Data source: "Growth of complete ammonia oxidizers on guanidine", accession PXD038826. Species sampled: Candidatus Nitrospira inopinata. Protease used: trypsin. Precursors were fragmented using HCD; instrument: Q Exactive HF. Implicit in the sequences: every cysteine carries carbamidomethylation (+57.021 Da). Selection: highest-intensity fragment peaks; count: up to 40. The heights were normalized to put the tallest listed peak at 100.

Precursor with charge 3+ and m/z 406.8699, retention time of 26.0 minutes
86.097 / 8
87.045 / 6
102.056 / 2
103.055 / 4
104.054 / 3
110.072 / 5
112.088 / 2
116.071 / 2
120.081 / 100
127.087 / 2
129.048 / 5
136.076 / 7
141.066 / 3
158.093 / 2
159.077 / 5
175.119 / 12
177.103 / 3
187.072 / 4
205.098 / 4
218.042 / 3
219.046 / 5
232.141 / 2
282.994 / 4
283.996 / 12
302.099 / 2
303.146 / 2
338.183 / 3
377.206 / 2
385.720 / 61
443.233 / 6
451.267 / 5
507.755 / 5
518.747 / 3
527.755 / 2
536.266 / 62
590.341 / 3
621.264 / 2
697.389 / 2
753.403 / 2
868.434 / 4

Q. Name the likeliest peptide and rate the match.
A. FGEDYRIYR [99%]

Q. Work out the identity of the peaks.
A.
| m/z | ion |
|---|---|
| 86.097 | immonium L/I |
| 102.056 | immonium E |
| 112.088 | immonium R-NH3 |
| 120.081 | immonium F |
| 136.076 | immonium Y |
| 158.093 | y1-NH3 |
| 159.077 | internal-GE-CO |
| 175.119 | y1 |
| 177.103 | a2 |
| 187.072 | internal-GE |
| 205.098 | b2 |
| 302.099 | internal-GED |
| 338.183 | y2 |
| 377.206 | y5-NH3²⁺ |
| 385.720 | y5²⁺ |
| 443.233 | y6²⁺ |
| 451.267 | y3 |
| 507.755 | y7²⁺ |
| 527.755 | y8-NH3²⁺ |
| 536.266 | y8²⁺ |
| 590.341 | y4-NH3 |
| 753.403 | y5-NH3 |
| 868.434 | y6-NH3 |